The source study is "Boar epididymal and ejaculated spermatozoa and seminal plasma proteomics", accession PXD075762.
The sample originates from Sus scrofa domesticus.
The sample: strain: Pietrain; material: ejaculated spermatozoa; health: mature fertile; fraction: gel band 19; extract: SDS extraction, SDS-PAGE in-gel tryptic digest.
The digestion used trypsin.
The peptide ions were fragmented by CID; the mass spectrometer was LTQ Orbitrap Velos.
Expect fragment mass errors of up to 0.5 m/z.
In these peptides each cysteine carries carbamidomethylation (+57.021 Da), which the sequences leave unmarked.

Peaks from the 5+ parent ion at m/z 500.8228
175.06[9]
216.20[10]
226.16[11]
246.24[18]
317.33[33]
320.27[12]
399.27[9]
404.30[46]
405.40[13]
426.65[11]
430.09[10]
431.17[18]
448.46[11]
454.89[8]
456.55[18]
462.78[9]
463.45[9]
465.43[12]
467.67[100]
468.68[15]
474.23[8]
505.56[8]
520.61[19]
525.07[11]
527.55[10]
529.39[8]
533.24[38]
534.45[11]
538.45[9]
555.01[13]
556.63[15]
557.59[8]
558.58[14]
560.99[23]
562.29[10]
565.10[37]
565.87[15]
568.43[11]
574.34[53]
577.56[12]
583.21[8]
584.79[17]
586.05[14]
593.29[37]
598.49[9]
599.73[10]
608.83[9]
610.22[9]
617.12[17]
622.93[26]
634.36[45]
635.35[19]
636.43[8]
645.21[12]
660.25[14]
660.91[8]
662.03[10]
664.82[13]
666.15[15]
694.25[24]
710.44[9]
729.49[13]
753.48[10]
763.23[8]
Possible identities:
1. NEKFDFGHW[+31.9898]GHCREYTSAAR, 80%
2. other, 20%
Neutral mass: 2499.078 Da
Fragment annotation: 175.06 (y1), 216.20 (a2), 226.16 (b2-H2O), 246.24 (y2), 317.33 (y3), 404.30 (y4), 405.40 (y4 isotope), 505.56 (y5), 574.34 (y14+++), 634.36 (b5), 635.35 (b5 isotope)